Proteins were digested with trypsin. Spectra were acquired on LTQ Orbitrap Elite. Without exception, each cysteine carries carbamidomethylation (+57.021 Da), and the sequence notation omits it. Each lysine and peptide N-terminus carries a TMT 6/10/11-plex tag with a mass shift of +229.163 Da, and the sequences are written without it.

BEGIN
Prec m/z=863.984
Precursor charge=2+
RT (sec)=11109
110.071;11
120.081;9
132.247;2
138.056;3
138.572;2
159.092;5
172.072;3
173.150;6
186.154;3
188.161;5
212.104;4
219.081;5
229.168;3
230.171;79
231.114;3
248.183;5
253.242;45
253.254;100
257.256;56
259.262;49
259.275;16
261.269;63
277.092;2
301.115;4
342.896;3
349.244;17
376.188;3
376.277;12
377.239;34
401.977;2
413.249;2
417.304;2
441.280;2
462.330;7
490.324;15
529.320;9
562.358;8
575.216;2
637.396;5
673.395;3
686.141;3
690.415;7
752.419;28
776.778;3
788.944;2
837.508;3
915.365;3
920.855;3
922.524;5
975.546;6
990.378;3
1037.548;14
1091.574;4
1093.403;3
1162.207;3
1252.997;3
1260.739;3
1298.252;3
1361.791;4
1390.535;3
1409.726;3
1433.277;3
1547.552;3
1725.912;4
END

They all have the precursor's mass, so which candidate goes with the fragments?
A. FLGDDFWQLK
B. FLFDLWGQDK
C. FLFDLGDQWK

Selected: C, FLFDLGDQWK. Matching the b and y ions to the spectrum gives 3 for A, 6 for B and 10 for C.

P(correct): 99%
Fragment matches: 376.277: y(1); 562.358: y(2); 690.415: y(3); 975.546: y(6); 377.239: b(1); 490.324: b(2); 637.396: b(3); 752.419: b(4); 922.524: b(6); 1037.548: b(7); 673.395: y(3)-NH3; 349.244: a(1); 462.330: a(2); 301.115: int. GDQ; 376.188: int. LFD; 120.081: immonium F; 159.092: immonium W; 230.171: tag ion